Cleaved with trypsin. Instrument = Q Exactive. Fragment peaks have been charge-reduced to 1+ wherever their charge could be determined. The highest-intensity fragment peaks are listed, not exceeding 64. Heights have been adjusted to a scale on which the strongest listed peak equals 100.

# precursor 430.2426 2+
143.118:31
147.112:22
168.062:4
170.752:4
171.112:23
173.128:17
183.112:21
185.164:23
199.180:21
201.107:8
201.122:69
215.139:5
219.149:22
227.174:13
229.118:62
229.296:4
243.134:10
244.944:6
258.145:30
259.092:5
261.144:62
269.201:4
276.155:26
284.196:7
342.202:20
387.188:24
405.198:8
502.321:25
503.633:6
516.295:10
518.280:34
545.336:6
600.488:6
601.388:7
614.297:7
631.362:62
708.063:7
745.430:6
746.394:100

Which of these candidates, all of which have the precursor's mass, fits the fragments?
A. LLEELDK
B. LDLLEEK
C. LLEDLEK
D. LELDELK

B
Matching the b and y ions to the spectrum gives 3 for A, 8 for B, 4 for C and 3 for D.

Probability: 99%
Peak assignments: 746.39 -> y6+ | 201.12 -> a2+ | 631.36 -> y5+ | 229.12 -> b2+ | 518.28 -> y4+ | 258.15 -> y2-H2O+ | 276.16 -> y2+ | 387.19 -> y3-H2O+ | 147.11 -> y1+ | 199.18 -> LL-CO internal | 342.20 -> b3+ | 227.17 -> LL internal | 243.13 -> LE internal | 405.20 -> y3+ | 259.09 -> EE internal | 215.14 -> LE-CO internal